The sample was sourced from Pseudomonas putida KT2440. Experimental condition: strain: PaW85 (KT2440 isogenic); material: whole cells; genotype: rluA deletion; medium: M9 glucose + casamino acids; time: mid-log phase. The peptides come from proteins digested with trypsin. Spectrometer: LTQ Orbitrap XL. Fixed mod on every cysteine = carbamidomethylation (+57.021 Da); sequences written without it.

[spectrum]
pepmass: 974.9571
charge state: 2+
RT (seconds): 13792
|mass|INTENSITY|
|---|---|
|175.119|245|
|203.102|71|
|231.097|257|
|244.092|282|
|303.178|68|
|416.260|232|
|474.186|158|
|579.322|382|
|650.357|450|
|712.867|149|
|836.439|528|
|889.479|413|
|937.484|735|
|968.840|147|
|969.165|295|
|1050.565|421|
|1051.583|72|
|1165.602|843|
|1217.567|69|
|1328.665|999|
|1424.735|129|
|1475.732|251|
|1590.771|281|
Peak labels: 175.119: y1 +R, 303.178: y2 +Q, 416.260: y3 +L, 579.322: y4 +Y, 650.357: y5 +A, 836.439: y6 +W, 937.484: y7 +T, 1050.565: y8 +L, 1165.602: y9 +D, 1328.665: y10 +Y, 1475.732: y11 +F, 1590.771: y12 +D, 231.097: b2 +TE, 474.186: b4 +QD, 203.102: a2, 244.092: internal-QD
Likeliest peptide: TEQDFYDLTWAYLQR
Assignment confidence: 99%
Precursor error: -0.3 ppm | Intensity explained: 83% | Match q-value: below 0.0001 | Source protein: Adenine deaminase (PP_0591, Q88QA3) | Protein positions: 70-84 | Stretches of unproven order: T1-E2